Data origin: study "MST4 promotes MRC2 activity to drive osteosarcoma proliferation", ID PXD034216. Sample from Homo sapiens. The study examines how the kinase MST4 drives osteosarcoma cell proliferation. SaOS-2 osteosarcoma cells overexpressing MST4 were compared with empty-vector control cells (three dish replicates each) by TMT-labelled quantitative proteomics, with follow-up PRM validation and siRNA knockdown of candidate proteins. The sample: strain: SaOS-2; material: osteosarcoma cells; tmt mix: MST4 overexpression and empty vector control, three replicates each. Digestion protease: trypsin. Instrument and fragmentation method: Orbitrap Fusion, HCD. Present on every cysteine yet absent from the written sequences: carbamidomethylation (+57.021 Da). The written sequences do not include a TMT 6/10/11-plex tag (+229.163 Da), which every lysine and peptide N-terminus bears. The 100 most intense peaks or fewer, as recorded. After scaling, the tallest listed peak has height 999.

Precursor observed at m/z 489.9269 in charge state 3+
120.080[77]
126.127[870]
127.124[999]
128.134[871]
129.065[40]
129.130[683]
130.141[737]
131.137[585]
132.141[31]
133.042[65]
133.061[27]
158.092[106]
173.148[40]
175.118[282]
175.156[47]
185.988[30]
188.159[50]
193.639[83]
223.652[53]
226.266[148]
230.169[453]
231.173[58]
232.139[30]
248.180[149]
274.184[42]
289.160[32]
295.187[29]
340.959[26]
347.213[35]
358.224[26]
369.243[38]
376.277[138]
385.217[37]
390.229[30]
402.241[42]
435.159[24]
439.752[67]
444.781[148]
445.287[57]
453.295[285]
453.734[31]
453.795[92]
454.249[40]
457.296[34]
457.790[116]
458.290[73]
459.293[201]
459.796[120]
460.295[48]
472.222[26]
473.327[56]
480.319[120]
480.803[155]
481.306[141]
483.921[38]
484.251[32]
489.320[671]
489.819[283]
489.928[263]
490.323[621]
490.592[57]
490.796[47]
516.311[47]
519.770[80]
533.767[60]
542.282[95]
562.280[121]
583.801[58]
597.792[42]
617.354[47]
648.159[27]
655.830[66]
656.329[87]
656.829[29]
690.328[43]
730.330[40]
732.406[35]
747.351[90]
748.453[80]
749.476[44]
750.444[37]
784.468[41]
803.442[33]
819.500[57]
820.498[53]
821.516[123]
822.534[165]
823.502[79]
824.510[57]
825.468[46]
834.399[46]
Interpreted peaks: 175.118 = y1, 274.184 = y2, 402.241 = y3, 562.280 = y4, 690.328 = y5, 747.351 = y6, 834.399 = y7, 193.639 = b1(2+), 533.767 = b7(2+), 597.792 = b8(2+), 158.092 = y1-NH3, 385.217 = y3-NH3, 730.330 = y6-NH3, 516.311 = b2-NH3, 617.354 = b3-NH3, 483.921 = precursor-H2O(3+), 489.928 = precursor(3+), 120.080 = immonium F, 133.042 = immonium C(cam), 230.169 = whole tag, 126.127 = reporter ion, 127.124 = reporter ion, 128.134 = reporter ion, 129.130 = reporter ion, 130.141 = reporter ion, 131.137 = reporter ion, 132.141 = reporter ion+i, 231.173 = whole tag+i, 484.251 = precursor-H2O(3+)+i
Shortlist:
1. RFTSGQCQVR | near certain, 99%
Precursor mass error: -1.8 ppm | Intensity explained: 54% | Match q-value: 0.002 | Source protein: 1-acyl-sn-glycerol-3-phosphate acyltransferase alpha (AGPAT1, Q99943) | Residues: 223-232 | Protein's organism: Homo sapiens | Precursor neutral mass: 1466.759 Da | Order not fixed by the main ion series: F2-T3